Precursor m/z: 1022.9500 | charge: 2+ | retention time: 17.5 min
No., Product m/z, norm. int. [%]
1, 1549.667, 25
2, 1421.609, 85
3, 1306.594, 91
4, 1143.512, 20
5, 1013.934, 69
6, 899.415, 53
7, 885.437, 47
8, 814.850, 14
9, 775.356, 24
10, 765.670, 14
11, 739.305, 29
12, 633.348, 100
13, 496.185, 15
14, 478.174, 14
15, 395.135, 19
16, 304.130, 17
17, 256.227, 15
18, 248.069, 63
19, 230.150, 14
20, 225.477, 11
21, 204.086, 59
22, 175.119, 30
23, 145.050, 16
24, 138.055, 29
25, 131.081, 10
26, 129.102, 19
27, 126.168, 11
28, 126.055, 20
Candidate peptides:
1. SC[+57.0215]FTKDYEEHDKAC[+57.0215]VR: confident
Formula: C85H129N25O30S2
Bond coverage: 9 of 15
Residues the ladder does not order: S1-C2, H10-D11, K12-V15
Fragment matches:
- y5, 633.35
- y10, 1306.59
- y11, 1421.61
- parent-H2O^2, 1013.93
- b2, 248.07
- y14^2, 899.42
- y7, 885.44
- y1, 175.12
- b6, 739.31
- y12^2, 775.36
- y9, 1143.51
- b3, 395.14
- b4, 496.19
- int. TK, 230.15
- b4-H2O, 478.17

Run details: The specimen is from Homo sapiens. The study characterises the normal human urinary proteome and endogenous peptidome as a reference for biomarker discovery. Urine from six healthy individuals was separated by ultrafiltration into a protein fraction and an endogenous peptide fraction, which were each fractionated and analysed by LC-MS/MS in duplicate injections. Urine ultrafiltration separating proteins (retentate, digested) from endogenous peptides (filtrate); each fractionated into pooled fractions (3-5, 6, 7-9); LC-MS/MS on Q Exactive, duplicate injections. Experimental condition: material: urine; clinical group: healthy; extract: protein fraction (ultrafiltration retentate, digested); fraction: fraction 7-9; method: LC-MS/MS, Q Exactive. Fragmented using HCD.